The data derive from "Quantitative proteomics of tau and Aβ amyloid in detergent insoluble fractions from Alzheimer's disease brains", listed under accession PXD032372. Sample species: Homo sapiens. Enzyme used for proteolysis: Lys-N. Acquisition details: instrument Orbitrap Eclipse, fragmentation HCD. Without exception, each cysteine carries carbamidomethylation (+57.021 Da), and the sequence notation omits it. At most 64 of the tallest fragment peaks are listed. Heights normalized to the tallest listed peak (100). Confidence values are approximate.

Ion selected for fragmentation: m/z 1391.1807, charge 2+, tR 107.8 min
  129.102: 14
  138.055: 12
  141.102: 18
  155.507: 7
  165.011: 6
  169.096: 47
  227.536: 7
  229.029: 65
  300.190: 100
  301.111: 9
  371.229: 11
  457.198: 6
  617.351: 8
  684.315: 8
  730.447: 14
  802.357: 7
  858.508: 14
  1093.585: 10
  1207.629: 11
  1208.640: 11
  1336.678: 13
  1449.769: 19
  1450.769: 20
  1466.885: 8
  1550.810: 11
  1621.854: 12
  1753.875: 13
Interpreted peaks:
| m/z | ion |
|---|---|
| 300.190 | y3 +PAL |
| 371.229 | y4 +A |
| 730.447 | b6 |
| 858.508 | b7 +Q |
| 1207.629 | b10 +SFD |
| 1336.678 | b11 +E |
| 1449.769 | b12 +I |
| 1550.810 | b13 +T |
| 1621.854 | b14 +A |
| 141.102 | internal AP-CO |
| 169.096 | internal AP |
| 1208.640 | b10 isotope |
| 1450.769 | b12 isotope |
Candidate: KIVEFLQSFDEITAMTGDGVNDAPAL - 0.90
Modifications: none | Intensity explained: 63% | Cleavages seen: 9 of 25 | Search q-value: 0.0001 | Source protein: Sarcoplasmic/endoplasmic reticulum calcium ATPase 2 (ATP2A2, P16615) | Residues: 685-710 | Species: Homo sapiens | Measured neutral mass: 2780.347 Da